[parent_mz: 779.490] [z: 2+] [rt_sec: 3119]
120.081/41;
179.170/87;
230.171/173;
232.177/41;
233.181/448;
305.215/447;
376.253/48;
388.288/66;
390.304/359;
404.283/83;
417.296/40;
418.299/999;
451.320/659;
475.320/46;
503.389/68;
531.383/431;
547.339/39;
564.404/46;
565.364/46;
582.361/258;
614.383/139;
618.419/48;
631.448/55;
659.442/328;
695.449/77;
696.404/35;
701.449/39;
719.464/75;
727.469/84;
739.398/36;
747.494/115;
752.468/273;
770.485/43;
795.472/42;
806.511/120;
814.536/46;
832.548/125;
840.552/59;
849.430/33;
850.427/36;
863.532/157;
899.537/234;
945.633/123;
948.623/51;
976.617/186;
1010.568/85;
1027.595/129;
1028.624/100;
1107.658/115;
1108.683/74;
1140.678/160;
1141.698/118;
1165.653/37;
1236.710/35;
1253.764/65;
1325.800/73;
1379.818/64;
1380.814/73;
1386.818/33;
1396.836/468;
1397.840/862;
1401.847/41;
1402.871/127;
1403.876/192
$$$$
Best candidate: (tmtpro)-LIQFGLMK(tmtpro), probability 0.99
PTMs: a TMTpro tag on the N-terminus and a TMTpro tag on K8
Chemical formula: C61[13C]14H126N12[15N]4O16S
Matched intensity: 54%
Bonds covered: 7 of 7
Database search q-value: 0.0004
Fragment ions:
* 120.081 = immonium F
* 305.215 = intact tag
* 390.304 = a1
* 418.299 = b1
* 451.320 = y1
* 503.389 = a2
* 531.383 = b2
* 582.361 = y2
* 631.448 = a3
* 659.442 = b3
* 695.449 = y3
* 752.468 = y4
* 770.485 = prec-H2O^2
* 806.511 = b4
* 863.532 = b5
* 899.537 = y5
* 948.623 = a6
* 976.617 = b6
* 1010.568 = y6-NH3
* 1027.595 = y6
* 1107.658 = b7
* 1140.678 = y7
Likely also present: (tmtpro)-LISTLIYK(tmtpro) (2+, m/z 780.01): y2 614.383, b3 618.419, b4 719.464, y3 727.469, b5 832.548, y4 840.552, b6 945.633

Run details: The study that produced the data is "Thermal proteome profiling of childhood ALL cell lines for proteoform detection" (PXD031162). Species sampled: Homo sapiens. Conditions of this sample: material: cells; health: childhood B cell precursor acute lymphoblastic leukemia; extract: soluble protein after heat treatment; fraction: 56. The protein sample was treated with trypsin for digestion. Run on Q Exactive HF, fragmented with HCD.